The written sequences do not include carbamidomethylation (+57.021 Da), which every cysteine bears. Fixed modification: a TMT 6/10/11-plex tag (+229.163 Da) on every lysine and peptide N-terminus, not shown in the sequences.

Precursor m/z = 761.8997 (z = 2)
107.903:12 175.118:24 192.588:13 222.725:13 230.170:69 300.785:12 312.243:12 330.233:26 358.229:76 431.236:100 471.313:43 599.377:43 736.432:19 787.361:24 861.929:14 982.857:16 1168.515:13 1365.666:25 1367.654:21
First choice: QLQHSGPDQQR, secure, 99%
Modifications: only the fixed ones
Elemental formula: C60[13C]4H104N21[15N]O21
Calculated monoisotopic mass: 1521.7851 Da
Explained intensity: 74%
Cleavages seen: 6 of 10
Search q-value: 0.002
Protein's organism: Homo sapiens
Measured neutral mass: 1521.785 Da
Peak identities:
y3	431.236
b1	358.229
tag ion	230.170
b2	471.313
b3	599.377
a1	330.233
y1	175.118
y7	787.361
b4	736.432

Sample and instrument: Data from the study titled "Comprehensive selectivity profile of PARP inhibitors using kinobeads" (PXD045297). The sample was obtained from Homo sapiens. Sample conditions: material: lysate mix of HEK293, K-562, HepG2 cells and placenta; method: kinobeads pull-down, TMT labelled. Digestion: trypsin.